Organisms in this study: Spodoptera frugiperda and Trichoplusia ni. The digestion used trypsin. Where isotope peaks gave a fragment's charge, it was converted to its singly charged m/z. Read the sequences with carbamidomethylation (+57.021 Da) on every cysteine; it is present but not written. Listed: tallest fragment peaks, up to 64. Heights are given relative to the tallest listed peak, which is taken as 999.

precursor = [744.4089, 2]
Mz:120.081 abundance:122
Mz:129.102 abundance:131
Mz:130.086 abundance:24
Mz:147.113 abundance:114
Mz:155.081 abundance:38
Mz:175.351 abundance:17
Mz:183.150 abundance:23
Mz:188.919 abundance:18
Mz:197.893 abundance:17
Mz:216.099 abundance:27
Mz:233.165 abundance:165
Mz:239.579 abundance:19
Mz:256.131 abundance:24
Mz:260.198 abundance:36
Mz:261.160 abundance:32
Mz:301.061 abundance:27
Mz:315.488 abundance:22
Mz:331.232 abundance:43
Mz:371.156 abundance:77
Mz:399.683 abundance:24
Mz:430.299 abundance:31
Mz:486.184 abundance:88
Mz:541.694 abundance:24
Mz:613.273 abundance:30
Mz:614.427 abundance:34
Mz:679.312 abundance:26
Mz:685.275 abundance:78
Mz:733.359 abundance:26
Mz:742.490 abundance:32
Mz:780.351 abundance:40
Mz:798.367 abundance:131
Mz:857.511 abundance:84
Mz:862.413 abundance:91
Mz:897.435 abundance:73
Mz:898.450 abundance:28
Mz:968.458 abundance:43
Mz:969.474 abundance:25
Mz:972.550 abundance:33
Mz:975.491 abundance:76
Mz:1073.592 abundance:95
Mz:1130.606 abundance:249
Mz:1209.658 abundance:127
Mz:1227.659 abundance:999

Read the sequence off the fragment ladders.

The precursor sits at m/z 744.4089 with charge 2+, so the neutral mass is 1486.803 Da.

y series, C-terminal end first, starting from the mass of water plus a proton (19.018):
y1 147.113: +128.095 = K
y2 260.198: +113.085 = L/I
y3 331.232: +71.034 = A
y4 430.299: +99.067 = V
y6 614.427: +184.128 = perhaps A + L/I (order unknown)
y7 742.490: +128.063 = Q
y8 857.511: +115.021 = D
y9 972.550: +115.039 = D
y10 1073.592: +101.042 = T
y11 1130.606: +57.014 = G
y12 1227.659: +97.053 = P
Last y -> MH+ (whole peptide): 260.15 = perhaps F + L/I (order unknown)

From these steps alone: {260.15}PGTDDQ{184.128}VALK. L is written for L/I.

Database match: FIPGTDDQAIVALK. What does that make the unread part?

- FI: calculated 260.152, observed 260.15
- AI: calculated 184.121, observed 184.128
Calculated mass 1486.803 Da; observed 1486.803 Da.

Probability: 99%
Explained peaks: 120.081 is imm(F) | 129.102 is y1-H2O | 130.086 is y1-NH3 | 147.113 is y1 | 155.081 is internal-PG | 233.165 is a2 | 256.131 is internal-PGT | 260.198 is y2 | 261.160 is b2 | 331.232 is y3 | 371.156 is internal-PGTD | 430.299 is y4 | 486.184 is internal-PGTDD | 614.427 is y6 | 742.490 is y7 | 857.511 is y8 | 972.550 is y9 | 1073.592 is y10 | 1130.606 is y11 | 1209.658 is y12-H2O | 1227.659 is y12